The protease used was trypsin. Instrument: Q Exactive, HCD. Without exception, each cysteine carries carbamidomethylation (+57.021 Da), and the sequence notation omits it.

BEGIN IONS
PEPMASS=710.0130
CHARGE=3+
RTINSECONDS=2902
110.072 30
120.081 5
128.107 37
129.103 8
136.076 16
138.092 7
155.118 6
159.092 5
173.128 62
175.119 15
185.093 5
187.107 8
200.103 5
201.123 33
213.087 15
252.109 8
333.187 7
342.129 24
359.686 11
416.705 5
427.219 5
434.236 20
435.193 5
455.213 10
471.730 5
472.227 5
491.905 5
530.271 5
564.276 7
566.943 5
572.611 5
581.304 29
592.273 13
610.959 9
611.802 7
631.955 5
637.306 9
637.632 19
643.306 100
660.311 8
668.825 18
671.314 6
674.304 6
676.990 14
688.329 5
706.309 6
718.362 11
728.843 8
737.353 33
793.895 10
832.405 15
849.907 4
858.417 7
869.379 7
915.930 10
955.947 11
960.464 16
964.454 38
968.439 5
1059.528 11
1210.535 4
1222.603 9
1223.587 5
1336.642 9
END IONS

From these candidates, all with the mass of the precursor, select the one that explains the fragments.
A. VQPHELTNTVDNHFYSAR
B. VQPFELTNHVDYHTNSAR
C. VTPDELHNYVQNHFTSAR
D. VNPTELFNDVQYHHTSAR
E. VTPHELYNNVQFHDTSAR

Best fit: C
Matched b and y ions: 2 for A, 2 for B, 21 for C, 3 for D and 7 for E.

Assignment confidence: high, 99%
Fragment annotation:
- 175.119: y(1)
- 333.187: y(3)
- 434.236: y(4)
- 581.304: y(5)
- 718.362: y(6)
- 359.686: y(6) 2+
- 832.405: y(7)
- 416.705: y(7) 2+
- 960.464: y(8)
- 1059.528: y(9)
- 530.271: y(9) 2+
- 1222.603: y(10)
- 611.802: y(10) 2+
- 1336.642: y(11)
- 668.825: y(11) 2+
- 737.353: y(12) 2+
- 793.895: y(13) 2+
- 858.417: y(14) 2+
- 915.930: y(15) 2+
- 610.959: y(15) 3+
- 964.454: y(16) 2+
- 643.306: y(16) 3+
- 676.990: y(17) 3+
- 201.123: b(2)
- 564.276: y(5)-NH3
- 471.730: y(8)-H2O 2+
- 472.227: y(8)-NH3 2+
- 660.311: y(11)-NH3 2+
- 728.843: y(12)-NH3 2+
- 849.907: y(14)-NH3 2+
- 955.947: y(16)-NH3 2+
- 173.128: a(2)
- 185.093: int PD-CO
- 213.087: int PD
- 252.109: int HN
- 342.129: int PDE
- 455.213: int PDEL
- 592.273: int PDELH
- 110.072: imm H
- 120.081: imm F
- 136.076: imm Y